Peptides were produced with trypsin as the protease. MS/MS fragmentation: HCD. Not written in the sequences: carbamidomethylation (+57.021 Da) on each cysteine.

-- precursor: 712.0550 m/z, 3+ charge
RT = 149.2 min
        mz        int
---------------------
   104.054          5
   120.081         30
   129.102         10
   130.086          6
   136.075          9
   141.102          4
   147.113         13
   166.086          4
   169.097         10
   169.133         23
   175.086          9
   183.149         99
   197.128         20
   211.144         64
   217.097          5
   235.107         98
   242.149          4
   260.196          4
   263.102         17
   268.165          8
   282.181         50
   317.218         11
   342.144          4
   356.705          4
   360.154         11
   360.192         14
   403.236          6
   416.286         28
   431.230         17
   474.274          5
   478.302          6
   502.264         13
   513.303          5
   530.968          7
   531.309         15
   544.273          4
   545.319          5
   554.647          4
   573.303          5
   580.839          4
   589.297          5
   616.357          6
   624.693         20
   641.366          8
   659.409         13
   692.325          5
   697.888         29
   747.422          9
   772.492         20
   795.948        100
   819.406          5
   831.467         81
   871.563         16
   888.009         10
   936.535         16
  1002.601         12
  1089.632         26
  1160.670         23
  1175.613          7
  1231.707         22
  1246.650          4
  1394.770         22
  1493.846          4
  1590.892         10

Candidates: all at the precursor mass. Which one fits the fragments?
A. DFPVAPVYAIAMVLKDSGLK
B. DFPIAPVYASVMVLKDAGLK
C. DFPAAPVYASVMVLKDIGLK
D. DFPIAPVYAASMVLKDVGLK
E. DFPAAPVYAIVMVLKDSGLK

(D)
Compare the matched b and y ions: 8 for A, 19 for B, 8 for C, 27 for D and 9 for E.

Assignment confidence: secure
Labelled peaks:
104.05,imm(M)
120.08,imm(F)
129.10,y1-H2O
130.09,y1-NH3
136.08,imm(Y)
141.10,internal AP-CO
147.11,y1
169.10,internal AP
169.13,internal PV-CO
183.15,internal PI-CO
197.13,internal PV
211.14,internal PI
235.11,a2
260.20,y2
263.10,b2
268.17,internal APV
282.18,internal PIA
317.22,y3
342.14,b3-H2O
360.15,b3
360.19,internal PVY
416.29,y4
431.23,internal APVY
478.30,internal PIAPV
502.26,internal PVYAA
513.30,y5-H2O
531.31,y5
544.27,b5
545.32,y10(2+)
580.84,y11(2+)
589.30,internal PVYAAS
616.36,y12(2+)
624.69,y18(3+)
641.37,internal PIAPVY
659.41,y6
697.89,y13(2+)
747.42,y14(2+)
772.49,y7
795.95,y15(2+)
831.47,y16(2+)
871.56,y8
888.01,y17(2+)
936.54,y18(2+)
1002.60,y9
1089.63,y10
1160.67,y11
1231.71,y12
1394.77,y13
1493.85,y14
1590.89,y15